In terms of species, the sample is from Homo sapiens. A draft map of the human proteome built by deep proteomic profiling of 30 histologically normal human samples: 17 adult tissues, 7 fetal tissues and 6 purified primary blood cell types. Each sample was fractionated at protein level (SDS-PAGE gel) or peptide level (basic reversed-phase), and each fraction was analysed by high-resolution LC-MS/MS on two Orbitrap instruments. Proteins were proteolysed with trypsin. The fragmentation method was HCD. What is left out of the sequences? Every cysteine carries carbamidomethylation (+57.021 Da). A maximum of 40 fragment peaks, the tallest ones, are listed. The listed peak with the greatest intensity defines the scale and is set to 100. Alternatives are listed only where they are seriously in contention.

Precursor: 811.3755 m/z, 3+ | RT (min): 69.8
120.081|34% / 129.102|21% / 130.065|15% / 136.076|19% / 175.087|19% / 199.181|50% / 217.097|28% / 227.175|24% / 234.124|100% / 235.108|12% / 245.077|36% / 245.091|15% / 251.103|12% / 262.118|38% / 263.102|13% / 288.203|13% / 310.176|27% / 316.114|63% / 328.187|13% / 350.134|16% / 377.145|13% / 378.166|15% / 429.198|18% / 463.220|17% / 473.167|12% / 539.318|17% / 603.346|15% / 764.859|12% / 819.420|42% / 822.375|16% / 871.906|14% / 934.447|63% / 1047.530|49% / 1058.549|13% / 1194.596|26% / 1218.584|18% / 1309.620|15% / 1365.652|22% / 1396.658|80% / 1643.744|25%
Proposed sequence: NFDEALVDYFCDEFKTKYK [0.99]
Mods: only the fixed ones
Molecular formula: C112H158N24O35S
Calculated monoisotopic mass: 2431.1042 Da
Bond coverage: 10 of 18
Protein: Heat shock 70 kDa protein 4L (HSPA4L, O95757)
Protein's organism: Homo sapiens
Measured neutral mass: 2431.105 Da
Labelled peaks:
120.081|34% [imm(F)] / 129.102|21% [y1-H2O+] / 130.065|15% [unknown] / 136.076|19% [imm(Y)] / 175.087|19% [unknown] / 199.181|50% [unknown] / 217.097|28% [unknown] / 227.175|24% [unknown] / 234.124|100% [a2+] / 235.108|12% [unknown] / 245.077|36% [unknown] / 245.091|15% [b2-NH3+] / 251.103|12% [unknown] / 262.118|38% [b2+] / 263.102|13% [unknown] / 288.203|13% [unknown] / 310.176|27% [y2+] / 316.114|63% [internal DEA] / 328.187|13% [internal LVD] / 350.134|16% [unknown] / 377.145|13% [b3+] / 378.166|15% [internal VDY] / 429.198|18% [internal DEAL] / 463.220|17% [unknown] / 473.167|12% [unknown] / 539.318|17% [y4+] / 603.346|15% [unknown] / 764.859|12% [y11++] / 819.420|42% [unknown] / 822.375|16% [y12++] / 871.906|14% [y13++] / 934.447|63% [unknown] / 1047.530|49% [unknown] / 1058.549|13% [y8+] / 1194.596|26% [unknown] / 1218.584|18% [y9+] / 1309.620|15% [unknown] / 1365.652|22% [y10+] / 1396.658|80% [unknown] / 1643.744|25% [y12+]